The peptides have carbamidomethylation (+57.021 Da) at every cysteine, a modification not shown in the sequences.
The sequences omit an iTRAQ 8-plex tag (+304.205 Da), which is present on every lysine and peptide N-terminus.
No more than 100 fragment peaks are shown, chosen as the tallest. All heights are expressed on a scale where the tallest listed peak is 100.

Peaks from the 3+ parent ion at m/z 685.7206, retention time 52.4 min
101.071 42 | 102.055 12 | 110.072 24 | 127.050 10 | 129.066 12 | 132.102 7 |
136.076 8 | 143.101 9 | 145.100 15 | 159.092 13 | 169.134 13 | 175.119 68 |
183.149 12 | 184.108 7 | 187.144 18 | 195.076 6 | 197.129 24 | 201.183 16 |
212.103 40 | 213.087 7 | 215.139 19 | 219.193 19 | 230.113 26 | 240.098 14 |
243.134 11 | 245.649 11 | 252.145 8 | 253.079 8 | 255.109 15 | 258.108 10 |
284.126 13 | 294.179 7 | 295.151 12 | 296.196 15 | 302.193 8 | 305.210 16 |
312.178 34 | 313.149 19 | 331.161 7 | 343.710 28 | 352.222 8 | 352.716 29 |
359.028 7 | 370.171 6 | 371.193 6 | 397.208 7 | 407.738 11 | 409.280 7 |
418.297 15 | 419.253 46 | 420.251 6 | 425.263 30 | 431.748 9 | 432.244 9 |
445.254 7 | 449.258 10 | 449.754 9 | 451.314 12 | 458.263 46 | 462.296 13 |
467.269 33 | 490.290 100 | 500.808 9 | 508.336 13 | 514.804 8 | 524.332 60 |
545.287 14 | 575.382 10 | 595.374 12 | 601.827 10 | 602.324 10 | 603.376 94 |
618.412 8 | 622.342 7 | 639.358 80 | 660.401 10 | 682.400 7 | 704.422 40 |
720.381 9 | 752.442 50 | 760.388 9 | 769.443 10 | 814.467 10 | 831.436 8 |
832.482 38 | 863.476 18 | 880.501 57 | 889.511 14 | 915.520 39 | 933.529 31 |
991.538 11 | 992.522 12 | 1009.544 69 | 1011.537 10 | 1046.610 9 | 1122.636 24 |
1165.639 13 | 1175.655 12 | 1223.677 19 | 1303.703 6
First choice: NALTQTLEQIDVIHR
Probability: 99%
Mods: only the fixed ones
Precursor error: -1.3 ppm
Matched intensity: 66%
Bonds covered: 14 of 14
Protein's organism: Penaeus vannamei
Precursor neutral mass: 2054.140 Da
Peak annotations:
* 101.07 = imm. Q
* 102.06 = imm. E
* 110.07 = imm. H
* 175.12 = y1
* 187.14 = int. LT-CO
* 197.13 = int. LT-H2O
* 212.10 = int. TQ-H2O
* 215.14 = int. LT
* 230.11 = int. TQ
* 240.10 = int. EQ-H2O
* 243.13 = int. LE
* 258.11 = int. EQ
* 295.15 = y2-NH3
* 305.21 = cleaved tag
* 312.18 = y2
* 313.15 = int. TQT-H2O
* 331.16 = int. TQT
* 371.19 = int. LEQ
* 419.25 = b1
* 425.26 = y3
* 431.75 = y7-H2O++
* 432.24 = y7-NH3++
* 462.30 = a2
* 490.29 = b2
* 524.33 = y4
* 575.38 = a3
* 603.38 = b3
* 639.36 = y5
* 704.42 = b4
* 752.44 = y6
* 814.47 = b5-H2O
* 832.48 = b5
* 863.48 = y7-NH3
* 880.50 = y7
* 915.52 = b6-H2O
* 933.53 = b6
* 991.54 = y8-H2O
* 992.52 = y8-NH3
* 1009.54 = y8
* 1046.61 = b7
* 1122.64 = y9
* 1175.66 = b8
* 1223.68 = y10
* 1303.70 = b9

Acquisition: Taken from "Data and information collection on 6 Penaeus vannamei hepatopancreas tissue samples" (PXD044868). The sample is from Penaeus vannamei. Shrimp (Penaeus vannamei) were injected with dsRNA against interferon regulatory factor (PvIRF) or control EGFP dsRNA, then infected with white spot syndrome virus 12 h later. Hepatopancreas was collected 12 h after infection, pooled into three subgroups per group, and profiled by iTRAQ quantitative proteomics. Enzymatic digestion was performed using trypsin. Instrument used: Q Exactive HF.